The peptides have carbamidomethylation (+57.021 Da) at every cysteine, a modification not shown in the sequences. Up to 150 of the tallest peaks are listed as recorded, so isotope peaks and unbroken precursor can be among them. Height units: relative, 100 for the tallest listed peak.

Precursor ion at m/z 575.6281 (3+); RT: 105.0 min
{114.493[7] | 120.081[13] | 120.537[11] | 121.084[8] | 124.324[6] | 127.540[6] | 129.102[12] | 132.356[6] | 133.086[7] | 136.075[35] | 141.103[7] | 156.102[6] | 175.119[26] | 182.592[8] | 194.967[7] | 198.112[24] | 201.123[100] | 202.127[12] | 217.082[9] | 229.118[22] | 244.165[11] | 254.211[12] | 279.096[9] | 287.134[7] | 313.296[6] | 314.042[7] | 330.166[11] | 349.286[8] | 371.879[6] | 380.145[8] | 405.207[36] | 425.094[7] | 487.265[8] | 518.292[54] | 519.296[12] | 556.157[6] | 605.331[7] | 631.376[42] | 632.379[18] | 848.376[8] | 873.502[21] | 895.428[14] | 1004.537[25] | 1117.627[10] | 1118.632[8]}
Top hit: DLTDYLMK(+114.03)ILTER
Conf.: 90%
Modifications: glutarylation on K8
Chemical formula: C76H125N17O26S
Calculated mass: 1723.8702 Da
Precursor mass error: -4.5 ppm
Intensity explained: 67%
Cleavages seen: 9 of 12
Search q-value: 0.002
Order not fixed by the main ion series: D1-L2, D4-Y5, T11-E12
Interpreted peaks: 175.119: y1+ +R, 405.207: y3+ +TE, 518.292: y4+ +L, 631.376: y5+ +I, 873.502: y6+ +K(+114.03), 1004.537: y7+ +M, 1117.627: y8+ +L, 229.118: b2+ +DL, 330.166: b3+ +T, 287.134: y2-NH3+, 201.123: a2+, 217.082: int(TD), 279.096: int(DY), 380.145: int(TDY), 136.075: Imm-Y, 202.127: a2+ M+1, 519.296: y4+ M+1, 632.379: y5+ M+1, 1118.632: y8+ M+1

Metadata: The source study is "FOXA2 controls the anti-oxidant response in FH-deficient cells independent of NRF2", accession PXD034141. Sample species: Mus musculus. Experimental condition: strain: Fh1-/- clone 1 cell line; material: cells; genotype: Fh1 knockout; time: 48 hours culture; extract: RIME immunoprecipitation, on-bead tryptic digest. Protease: trypsin. Instrument = Q Exactive HF; fragmentation = HCD.